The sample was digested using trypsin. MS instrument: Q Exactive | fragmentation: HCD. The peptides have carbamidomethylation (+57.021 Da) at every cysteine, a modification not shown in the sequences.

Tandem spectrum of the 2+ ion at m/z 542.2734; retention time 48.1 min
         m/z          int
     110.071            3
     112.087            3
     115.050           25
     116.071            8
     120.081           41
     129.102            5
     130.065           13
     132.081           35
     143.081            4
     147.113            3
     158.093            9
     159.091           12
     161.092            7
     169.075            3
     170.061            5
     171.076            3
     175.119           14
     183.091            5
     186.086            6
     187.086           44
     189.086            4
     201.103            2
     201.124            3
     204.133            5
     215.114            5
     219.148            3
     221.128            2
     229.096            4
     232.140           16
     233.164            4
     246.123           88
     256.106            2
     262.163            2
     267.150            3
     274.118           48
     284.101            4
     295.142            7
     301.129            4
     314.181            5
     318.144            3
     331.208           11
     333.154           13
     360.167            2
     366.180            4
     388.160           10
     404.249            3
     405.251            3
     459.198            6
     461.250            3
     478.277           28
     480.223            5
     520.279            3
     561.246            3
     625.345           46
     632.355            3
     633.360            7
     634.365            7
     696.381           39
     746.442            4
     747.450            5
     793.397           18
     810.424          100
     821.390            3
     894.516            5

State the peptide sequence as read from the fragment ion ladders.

The uncharged mass of the precursor at m/z 542.2734 (2+) is 1082.532 Da.

Stepping through the y ions from the C-terminus, beginning from water plus a proton (19.018):
y1 175.119: +156.101 = R
y2 232.140: +57.021 = G
y3 331.208: +99.068 = V
y4 478.277: +147.069 = F
y5 625.345: +147.068 = F
y6 696.381: +71.036 = A
y7 810.424: +114.043 = N
The last y ion falls 273.12 short of MH+, which corresponds to tentatively C(+57.02) + L/I, or S + W, order unknown

b-ion ladder, read starting at the N-terminus, from a single proton (1.007):
b2 274.118: +273.111 = tentatively C(+57.02) + L/I, or S + W, order unknown
b3 388.160: +114.042 = N
b4 459.198: +71.038 = A

What the steps support is {273.111}NAFFVGR; they leave the rest open.

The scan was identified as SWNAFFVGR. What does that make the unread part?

Gap 273.111 -> SW (273.111)
Total: 1082.530 Da calculated, 1082.532 Da from the precursor.

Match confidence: very high
Labelled peaks:
175.119 → y1 +R
232.140 → y2 +G
331.208 → y3 +V
478.277 → y4 +F
625.345 → y5 +F
696.381 → y6 +A
810.424 → y7 +N
274.118 → b2 +SW
388.160 → b3 +N
459.198 → b4 +A
158.093 → y1-NH3
215.114 → y2-NH3
314.181 → y3-NH3
461.250 → y4-NH3
793.397 → y7-NH3
256.106 → b2-H2O
246.123 → a2
360.167 → a3
186.086 → int. NA
267.150 → int. FF-CO
295.142 → int. FF
301.129 → int. WN
333.154 → int. NAF
366.180 → int. AFF
480.223 → int. NAFF
112.087 → imm(R-NH3)
120.081 → imm(F)
159.091 → imm(W)